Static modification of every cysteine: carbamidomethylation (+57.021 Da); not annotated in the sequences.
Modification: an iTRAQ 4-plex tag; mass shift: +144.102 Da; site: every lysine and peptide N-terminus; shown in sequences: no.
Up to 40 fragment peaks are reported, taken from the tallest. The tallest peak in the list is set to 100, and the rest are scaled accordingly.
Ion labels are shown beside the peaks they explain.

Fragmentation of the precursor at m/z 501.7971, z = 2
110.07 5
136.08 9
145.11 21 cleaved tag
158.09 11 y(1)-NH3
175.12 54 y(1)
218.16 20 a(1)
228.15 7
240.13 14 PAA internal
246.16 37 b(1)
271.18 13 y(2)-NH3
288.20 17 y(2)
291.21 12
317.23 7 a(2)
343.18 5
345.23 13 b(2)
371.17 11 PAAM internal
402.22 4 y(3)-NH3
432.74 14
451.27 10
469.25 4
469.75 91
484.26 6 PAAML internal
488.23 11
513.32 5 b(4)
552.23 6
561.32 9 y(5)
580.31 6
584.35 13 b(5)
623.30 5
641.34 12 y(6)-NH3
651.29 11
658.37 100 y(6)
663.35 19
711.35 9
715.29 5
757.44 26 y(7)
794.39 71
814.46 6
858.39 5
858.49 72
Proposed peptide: TVPAAMLR (confidence 0.99)
PTMs: only the fixed ones | Monoisotopic mass: 1001.5814 Da | Error: -1.7 ppm | Share of listed intensity explained: 51% | Bond coverage: 7 of 7 | Precursor neutral mass: 1001.580 Da | Peptide ends: one end was not made by the enzyme

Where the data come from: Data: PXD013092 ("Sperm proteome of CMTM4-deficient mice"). Species sampled: Mus musculus. Recorded for this sample: material: sperm; itraq mix: Cmtm4 knockout and wild type. Protein digestion was performed with trypsin. Instrument: Q Exactive.